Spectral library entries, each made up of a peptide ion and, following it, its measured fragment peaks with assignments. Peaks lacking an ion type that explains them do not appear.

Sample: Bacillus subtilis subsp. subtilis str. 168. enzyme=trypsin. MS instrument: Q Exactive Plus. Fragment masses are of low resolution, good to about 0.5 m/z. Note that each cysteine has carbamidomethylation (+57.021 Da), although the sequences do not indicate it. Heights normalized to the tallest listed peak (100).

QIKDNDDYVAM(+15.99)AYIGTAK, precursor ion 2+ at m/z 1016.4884
376.2:18 [y4]
467.4:10 [b4-H2O]
468.3:13 [b4-NH3]
489.4:25 [y5]
652.5:19 [y6]
696.4:20 [b6-H2O]
697.4:35 [b6-NH3]
723.4:30 [y7]
724.4:8 [y7 iso1]
811.5:34 [b7-H2O]
812.4:47 [b7-NH3]
813.3:14 [b7-NH3 iso1]
870.6:33 [y8]
895.9:20 [y16++]
941.5:79 [y9]
1040.5:20 [y10]
1041.4:8 [y10 iso1]
1074.6:22 [b9-NH3]
1091.5:10 [b9]
1144.5:10 [b10-H2O]
1145.6:15 [b10-NH3]
1203.5:100 [y11]
1204.6:45 [y11 iso1]
1300.7:10 [y12-H2O]
1318.7:74 [y12]
1319.8:22 [y12 iso1]
1363.6:10 [b12-NH3]
1547.7:40 [y14]
1548.7:14 [y14 iso1]
1638.8:13 [b14-H2O]
1639.8:25 [b14-NH3]
1662.7:30 [y15]
1663.6:12 [y15 iso1]
P(correct): 0.99